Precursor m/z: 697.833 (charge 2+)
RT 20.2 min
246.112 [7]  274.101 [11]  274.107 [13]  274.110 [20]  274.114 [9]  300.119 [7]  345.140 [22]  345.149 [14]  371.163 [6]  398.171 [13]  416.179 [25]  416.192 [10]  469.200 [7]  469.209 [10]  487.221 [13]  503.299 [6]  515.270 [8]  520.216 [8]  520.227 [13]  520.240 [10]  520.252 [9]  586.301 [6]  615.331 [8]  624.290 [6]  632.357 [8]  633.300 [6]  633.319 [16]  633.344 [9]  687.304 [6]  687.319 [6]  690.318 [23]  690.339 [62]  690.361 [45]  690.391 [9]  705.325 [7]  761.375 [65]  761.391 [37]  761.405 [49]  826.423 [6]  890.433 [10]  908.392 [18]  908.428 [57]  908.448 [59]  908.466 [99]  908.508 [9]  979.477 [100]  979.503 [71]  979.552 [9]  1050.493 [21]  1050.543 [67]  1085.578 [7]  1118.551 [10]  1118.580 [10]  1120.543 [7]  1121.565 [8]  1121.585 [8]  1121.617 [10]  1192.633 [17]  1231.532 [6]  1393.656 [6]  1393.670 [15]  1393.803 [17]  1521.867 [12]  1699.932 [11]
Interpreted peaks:
979.477 → y9+
1050.543 → y10+
761.375 → y7+
690.339 → y6+
908.448 → y8+
416.179 → b5+
345.140 → b4+
1192.633 → y12+
633.319 → y5+
398.171 → b5-H2O+
487.221 → b6+
274.101 → b3+
520.240 → y4+
890.433 → y8-H2O+
1118.551 → b12+
1121.565 → y11+
615.331 → y5-H2O+
469.200 → b6-H2O+
705.325 → b8+
246.112 → a3+
687.304 → b8-H2O+
624.290 → b13++
First choice: SDAAAAFAGLSREE
Reliability: confident, 99%
Other candidates: none
Modifications: none
Calculated monoisotopic mass: 1393.6474 Da
Matched intensity: 43%
Cleavages seen: 11 of 13
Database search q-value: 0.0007
Protein's organism: Homo sapiens
Neutral mass: 1393.651 Da

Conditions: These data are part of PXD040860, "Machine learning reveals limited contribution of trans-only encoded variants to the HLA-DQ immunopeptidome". The sample was prepared from Homo sapiens. Sample conditions: run type: fraction series; strain: IHW09075; material: HLA-homozygous B lymphoblastoid cells; medium: RPMI with 15% fetal bovine serum and sodium pyruvate; extract: HLA-DQ-bound peptides (SPVL3 antibody affinity eluate); fraction: RP-HPLC fraction 21. Digestion enzyme: none used. Instrument for these spectra: TripleTOF 5600.